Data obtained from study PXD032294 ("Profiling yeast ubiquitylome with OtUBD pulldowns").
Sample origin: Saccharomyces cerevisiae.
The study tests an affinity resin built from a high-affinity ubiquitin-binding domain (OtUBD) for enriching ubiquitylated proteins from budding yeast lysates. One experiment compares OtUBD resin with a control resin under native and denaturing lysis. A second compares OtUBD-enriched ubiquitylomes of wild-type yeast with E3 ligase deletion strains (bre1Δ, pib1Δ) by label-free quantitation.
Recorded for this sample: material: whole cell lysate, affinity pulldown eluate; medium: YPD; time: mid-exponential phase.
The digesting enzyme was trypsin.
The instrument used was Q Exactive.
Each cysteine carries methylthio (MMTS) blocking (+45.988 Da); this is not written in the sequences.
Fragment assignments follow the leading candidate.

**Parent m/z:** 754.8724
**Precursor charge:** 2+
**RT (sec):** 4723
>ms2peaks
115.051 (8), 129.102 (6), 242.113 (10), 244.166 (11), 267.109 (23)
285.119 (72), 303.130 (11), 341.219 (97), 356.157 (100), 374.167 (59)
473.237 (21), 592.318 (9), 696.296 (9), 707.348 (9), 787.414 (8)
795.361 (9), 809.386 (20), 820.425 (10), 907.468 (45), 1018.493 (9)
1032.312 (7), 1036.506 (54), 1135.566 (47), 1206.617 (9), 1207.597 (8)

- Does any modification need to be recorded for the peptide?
  Yes. Present: carbamylation on the N-terminus.

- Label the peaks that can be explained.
  115.051: b1, 129.102: y1-H2O, 244.166: y2, 285.119: b3-H2O, 303.130: b3, 341.219: y3, 356.157: b4-H2O, 374.167: b4, 473.237: b5, 592.318: y5, 707.348: y6, 820.425: y7, 907.468: y8, 1018.493: y9-H2O, 1036.506: y9, 1135.566: y10, 1206.617: y11

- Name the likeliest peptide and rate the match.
  (carb)-ASTAVESLDNHPPK
Est. probability: 0.90

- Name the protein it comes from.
  Inorganic phosphate transporter PHO84 (PHO84, P25297), residues 315 to 328.

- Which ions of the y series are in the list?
  y2, y3, y5, y6, y7, y8, y9, y10 and y11.

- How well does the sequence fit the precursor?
  That is an error of +2.4 ppm, since the calculated m/z is 754.8706.